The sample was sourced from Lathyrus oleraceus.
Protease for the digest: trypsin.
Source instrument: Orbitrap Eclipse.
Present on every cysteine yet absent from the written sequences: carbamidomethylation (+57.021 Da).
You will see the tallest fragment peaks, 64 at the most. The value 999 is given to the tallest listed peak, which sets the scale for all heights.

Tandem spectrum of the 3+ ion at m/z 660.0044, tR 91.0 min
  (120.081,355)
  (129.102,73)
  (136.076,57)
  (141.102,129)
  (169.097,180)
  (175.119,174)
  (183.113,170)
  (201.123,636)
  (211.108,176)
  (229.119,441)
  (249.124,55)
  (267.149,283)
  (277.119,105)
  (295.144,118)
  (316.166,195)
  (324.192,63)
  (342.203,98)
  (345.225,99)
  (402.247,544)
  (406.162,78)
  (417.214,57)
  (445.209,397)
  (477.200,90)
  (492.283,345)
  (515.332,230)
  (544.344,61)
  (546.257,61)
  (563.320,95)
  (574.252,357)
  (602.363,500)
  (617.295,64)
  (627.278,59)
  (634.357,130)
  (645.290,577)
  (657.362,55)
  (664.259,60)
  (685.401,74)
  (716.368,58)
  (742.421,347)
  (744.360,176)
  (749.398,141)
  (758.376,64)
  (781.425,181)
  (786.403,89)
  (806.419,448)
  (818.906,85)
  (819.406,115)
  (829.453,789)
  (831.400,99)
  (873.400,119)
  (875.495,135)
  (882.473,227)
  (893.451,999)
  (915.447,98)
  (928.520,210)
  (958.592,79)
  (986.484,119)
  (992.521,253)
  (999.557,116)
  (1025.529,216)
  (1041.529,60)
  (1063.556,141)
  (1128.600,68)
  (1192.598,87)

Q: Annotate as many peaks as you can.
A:
- y_1, 175.12
- y_3, 345.23
- y_4, 402.25
- y_5, 515.33
- y_6, 602.36
- y_7, 749.40
- y_8, 806.42
- y_9, 893.45
- y_10, 992.52
- y_11, 1063.56
- y_12, 1192.60
- y_16++, 818.91
- b_2, 229.12
- b_3, 342.20
- b_6, 657.36
- b_7, 786.40
- b_8, 915.45
- b_9, 986.48
- y_7-CH4SO, 685.40
- y_8-CH4SO, 742.42
- y_9-CH4SO, 829.45
- y_10-CH4SO, 928.52
- y_11-CH4SO, 999.56
- y_12-CH4SO, 1128.60
- b_2-H2O, 211.11
- b_3-H2O, 324.19
- b_5-H2O, 492.28
- a_2, 201.12
- PA-CO internal, 141.10
- PA internal, 169.10
- FE-CO internal, 249.12
- FE internal, 277.12
- PAF internal, 316.17
- FEE internal, 406.16
- PAFE internal, 445.21
- AFEE internal, 477.20
- PAFEE internal, 574.25
- PAFEEA internal, 645.29
- imm. F, 120.08
- y_16++ isotope, 819.41

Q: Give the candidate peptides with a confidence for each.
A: EVIPAFEEAVSGM(ox)SLGGIR
Probability correct: 0.99
Next best: none